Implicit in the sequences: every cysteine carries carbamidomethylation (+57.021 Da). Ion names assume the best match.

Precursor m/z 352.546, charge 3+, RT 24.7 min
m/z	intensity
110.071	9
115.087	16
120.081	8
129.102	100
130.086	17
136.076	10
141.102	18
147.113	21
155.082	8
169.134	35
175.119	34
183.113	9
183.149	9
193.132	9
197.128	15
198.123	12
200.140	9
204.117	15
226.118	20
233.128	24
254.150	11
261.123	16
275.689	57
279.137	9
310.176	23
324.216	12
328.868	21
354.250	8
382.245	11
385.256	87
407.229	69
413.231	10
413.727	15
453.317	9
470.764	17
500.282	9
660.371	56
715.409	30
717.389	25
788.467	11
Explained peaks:
m/z 129.102: y1-18
m/z 130.086: y1-17
m/z 136.076: Imm-Y
m/z 141.102: a2
m/z 147.113: y1
m/z 204.117: y3^2+
m/z 254.150: int(PGV)
m/z 310.176: y2
m/z 328.868: y9^3+
m/z 382.245: int(VKPG)
m/z 407.229: y3
m/z 660.371: y6
m/z 788.467: y7
Top candidate: APVKPGVPYK
Confidence: firm, 99%
PTMs: none | Stretches of unproven order: P2-V3, P5-V7

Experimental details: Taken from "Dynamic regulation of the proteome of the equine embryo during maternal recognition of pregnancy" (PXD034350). Organism: Equus caballus. Experimental condition: material: embryo (conceptus). The digesting enzyme was trypsin. MS2 spectra: HCD, acquired on Q Exactive HF.